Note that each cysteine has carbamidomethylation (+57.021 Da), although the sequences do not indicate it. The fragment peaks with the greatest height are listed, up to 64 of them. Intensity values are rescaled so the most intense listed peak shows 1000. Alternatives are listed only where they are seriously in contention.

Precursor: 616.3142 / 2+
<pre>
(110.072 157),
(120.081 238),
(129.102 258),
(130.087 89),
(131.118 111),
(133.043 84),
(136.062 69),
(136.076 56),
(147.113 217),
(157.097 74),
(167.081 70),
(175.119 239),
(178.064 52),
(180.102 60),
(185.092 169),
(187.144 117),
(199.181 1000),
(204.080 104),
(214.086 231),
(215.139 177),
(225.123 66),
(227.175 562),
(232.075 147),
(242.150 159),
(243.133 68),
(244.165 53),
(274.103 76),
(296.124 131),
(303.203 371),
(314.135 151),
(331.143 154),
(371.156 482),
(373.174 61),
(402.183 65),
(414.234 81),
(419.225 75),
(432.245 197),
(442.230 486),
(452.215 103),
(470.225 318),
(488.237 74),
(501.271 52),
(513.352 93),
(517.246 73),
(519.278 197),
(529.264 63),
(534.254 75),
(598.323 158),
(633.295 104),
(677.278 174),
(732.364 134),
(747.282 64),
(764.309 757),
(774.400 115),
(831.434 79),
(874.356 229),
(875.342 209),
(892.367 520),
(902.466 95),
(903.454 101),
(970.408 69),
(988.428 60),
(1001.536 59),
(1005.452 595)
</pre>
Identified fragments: 175.12: y1, 517.25: y4, 677.28: y5, 764.31: y6, 892.37: y7, 1005.45: y8, 227.18: b2, 747.28: y6-NH3, 874.36: y7-H2O, 875.34: y7-NH3, 988.43: y8-NH3, 199.18: a2, 133.04: immonium C(cam)
First choice: LIIQSCNNNR
Est. probability: 0.99
Alternatives: -
Modifications: only the fixed ones
Calculated monoisotopic mass: 1230.6139 Da
Cleavages seen: 6 of 9
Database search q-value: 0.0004
Neutral mass: 1230.614 Da

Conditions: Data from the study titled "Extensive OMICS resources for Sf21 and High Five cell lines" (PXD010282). Species in the dataset: Spodoptera frugiperda and Trichoplusia ni. Recorded for this sample: strain: Sf21; material: cells; extract: tryptic peptides, high pH reversed-phase prefractionated; method: MaxQuant Andromeda peak list, HCD FTMS. The proteins were cleaved with trypsin. Fragments with a clear isotope pattern were recalculated as singly charged ions.